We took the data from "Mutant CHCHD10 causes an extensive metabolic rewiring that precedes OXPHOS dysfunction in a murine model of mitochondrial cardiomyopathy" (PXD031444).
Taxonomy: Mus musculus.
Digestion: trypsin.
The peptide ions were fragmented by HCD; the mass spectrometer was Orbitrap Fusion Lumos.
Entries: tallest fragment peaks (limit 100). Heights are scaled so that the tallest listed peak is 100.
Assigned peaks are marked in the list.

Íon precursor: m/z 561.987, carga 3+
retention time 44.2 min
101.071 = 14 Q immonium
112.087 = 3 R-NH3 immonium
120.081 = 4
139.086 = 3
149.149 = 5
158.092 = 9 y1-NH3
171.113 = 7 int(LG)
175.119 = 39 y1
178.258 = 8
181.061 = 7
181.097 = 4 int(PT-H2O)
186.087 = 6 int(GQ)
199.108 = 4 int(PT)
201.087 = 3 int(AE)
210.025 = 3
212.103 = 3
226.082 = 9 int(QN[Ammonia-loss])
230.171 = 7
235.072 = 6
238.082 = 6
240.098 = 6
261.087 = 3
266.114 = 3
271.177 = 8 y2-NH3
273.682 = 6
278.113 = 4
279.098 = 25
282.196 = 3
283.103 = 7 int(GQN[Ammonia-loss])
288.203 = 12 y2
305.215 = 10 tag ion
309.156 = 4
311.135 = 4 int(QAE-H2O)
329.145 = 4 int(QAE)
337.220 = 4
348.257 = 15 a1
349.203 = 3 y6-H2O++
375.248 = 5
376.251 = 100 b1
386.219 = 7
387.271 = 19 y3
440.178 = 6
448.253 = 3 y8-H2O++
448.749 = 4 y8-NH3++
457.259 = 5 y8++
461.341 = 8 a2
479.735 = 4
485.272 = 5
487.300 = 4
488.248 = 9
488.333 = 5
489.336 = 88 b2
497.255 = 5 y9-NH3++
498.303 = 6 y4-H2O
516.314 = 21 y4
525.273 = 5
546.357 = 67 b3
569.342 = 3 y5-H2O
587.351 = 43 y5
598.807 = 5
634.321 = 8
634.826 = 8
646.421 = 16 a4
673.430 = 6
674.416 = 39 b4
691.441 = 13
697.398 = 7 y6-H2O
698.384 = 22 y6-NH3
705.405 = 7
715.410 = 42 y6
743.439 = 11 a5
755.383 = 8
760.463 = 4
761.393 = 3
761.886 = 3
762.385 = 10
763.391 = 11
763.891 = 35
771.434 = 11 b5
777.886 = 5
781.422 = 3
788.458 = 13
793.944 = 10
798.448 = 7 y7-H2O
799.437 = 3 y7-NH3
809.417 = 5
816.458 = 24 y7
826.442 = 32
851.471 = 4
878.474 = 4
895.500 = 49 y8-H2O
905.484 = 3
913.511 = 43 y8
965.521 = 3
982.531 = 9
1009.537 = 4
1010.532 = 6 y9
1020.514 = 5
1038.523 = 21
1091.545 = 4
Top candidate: [TMTpro]-ALGQN[Ammonia-loss]PTQAEVLR
Reliability: 0.90
Elemental formula: C67[13C]7H123N19[15N]2O23 | Intensity explained: 67% | Bonds covered: 12 of 12 | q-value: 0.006 | Organism: Mus musculus | Order taken from the database: none